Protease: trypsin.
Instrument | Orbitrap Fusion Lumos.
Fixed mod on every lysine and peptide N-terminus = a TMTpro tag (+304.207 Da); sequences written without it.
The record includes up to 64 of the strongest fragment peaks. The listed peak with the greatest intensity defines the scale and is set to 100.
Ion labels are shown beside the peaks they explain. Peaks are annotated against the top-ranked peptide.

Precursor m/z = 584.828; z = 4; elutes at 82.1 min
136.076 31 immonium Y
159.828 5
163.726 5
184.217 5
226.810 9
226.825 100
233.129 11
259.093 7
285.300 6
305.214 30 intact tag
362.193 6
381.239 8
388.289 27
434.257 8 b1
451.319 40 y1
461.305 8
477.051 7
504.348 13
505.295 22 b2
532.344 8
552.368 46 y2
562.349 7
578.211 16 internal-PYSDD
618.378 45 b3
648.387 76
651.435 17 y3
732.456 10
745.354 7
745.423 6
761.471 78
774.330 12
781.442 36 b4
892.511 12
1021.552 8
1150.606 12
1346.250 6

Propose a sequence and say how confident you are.
EALYPYSDDLTIVTK 0.99

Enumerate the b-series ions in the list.
b1, b2, b3 and b4.

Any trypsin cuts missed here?
It has none.

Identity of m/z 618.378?
m/z 618.378 corresponds to b3, i.e. the first 3 residues (EAL), charge 1+.

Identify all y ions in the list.
y1, y2 and y3.